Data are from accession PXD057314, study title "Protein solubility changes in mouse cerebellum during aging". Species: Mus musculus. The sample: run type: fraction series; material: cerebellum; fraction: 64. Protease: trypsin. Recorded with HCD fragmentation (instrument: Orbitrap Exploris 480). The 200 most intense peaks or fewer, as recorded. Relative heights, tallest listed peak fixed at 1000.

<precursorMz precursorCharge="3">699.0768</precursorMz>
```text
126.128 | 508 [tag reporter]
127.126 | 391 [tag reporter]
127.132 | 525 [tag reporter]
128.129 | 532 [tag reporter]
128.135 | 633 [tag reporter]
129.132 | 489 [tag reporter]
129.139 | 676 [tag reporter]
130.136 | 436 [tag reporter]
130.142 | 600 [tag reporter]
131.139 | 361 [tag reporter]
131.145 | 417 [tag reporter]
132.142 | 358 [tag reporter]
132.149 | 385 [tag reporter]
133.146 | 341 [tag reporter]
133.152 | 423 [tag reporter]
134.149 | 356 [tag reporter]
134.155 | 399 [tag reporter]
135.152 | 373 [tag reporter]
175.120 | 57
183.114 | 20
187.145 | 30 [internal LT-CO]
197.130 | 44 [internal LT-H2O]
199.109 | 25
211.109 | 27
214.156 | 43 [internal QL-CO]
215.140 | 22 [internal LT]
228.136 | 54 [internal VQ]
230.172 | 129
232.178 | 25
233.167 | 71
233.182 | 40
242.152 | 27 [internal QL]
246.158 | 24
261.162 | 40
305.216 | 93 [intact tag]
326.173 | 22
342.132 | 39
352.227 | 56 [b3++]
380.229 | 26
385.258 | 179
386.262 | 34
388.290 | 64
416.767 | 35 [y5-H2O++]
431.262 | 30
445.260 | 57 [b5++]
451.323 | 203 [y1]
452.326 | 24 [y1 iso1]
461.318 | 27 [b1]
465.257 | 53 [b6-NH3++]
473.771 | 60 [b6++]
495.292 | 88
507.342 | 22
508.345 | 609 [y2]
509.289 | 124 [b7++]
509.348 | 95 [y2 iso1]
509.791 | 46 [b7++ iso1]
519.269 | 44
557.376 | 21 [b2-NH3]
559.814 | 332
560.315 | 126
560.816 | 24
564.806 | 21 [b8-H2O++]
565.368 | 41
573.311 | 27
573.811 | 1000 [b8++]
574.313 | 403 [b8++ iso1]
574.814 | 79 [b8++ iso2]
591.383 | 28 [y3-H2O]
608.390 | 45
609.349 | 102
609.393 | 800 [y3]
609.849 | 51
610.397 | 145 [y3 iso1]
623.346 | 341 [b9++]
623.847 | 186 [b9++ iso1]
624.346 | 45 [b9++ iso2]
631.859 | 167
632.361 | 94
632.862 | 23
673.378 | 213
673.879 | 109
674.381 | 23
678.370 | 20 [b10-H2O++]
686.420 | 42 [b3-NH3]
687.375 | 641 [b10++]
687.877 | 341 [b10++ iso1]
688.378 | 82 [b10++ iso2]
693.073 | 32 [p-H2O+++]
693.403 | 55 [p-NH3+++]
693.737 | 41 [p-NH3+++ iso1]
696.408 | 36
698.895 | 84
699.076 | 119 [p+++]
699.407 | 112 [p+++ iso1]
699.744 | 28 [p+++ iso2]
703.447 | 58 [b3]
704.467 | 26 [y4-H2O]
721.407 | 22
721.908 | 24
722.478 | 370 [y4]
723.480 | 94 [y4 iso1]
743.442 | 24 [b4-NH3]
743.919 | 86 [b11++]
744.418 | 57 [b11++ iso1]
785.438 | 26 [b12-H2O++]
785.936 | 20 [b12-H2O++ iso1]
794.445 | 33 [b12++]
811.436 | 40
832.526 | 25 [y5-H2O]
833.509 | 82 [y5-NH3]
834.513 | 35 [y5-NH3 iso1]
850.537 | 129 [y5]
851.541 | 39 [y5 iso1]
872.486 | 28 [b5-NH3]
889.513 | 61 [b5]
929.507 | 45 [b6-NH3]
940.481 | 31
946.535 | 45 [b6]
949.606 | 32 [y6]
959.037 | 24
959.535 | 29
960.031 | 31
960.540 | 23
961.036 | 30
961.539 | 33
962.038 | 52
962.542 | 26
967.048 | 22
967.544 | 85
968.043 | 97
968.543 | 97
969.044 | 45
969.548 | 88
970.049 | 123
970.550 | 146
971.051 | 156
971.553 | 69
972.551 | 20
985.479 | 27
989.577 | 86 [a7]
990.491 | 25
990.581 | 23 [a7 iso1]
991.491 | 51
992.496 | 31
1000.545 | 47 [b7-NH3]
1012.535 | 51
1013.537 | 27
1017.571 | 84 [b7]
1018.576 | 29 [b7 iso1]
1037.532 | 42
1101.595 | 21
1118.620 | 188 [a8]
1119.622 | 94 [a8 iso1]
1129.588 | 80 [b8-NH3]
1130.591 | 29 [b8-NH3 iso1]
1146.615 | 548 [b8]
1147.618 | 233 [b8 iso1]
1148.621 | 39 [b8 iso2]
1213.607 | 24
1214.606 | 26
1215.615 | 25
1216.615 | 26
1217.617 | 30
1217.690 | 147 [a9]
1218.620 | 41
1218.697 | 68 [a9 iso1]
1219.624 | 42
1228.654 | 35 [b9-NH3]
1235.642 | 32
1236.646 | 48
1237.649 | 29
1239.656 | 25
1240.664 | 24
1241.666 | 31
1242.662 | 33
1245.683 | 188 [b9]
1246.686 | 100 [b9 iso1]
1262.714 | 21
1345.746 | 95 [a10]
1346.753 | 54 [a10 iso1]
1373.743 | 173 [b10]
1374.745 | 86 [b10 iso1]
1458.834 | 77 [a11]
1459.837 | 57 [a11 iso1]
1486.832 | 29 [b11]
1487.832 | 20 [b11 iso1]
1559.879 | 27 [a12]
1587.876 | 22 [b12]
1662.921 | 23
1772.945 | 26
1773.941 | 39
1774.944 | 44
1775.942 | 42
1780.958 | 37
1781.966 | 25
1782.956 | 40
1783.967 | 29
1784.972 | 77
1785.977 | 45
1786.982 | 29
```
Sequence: (tmtpro)-RLEGEGAEVQLTGK(tmtpro) (99%)
Precursor mass error: +7.4 ppm | Intensity explained: 79% | Order not fixed by the main ion series: L2-E3, G4-E5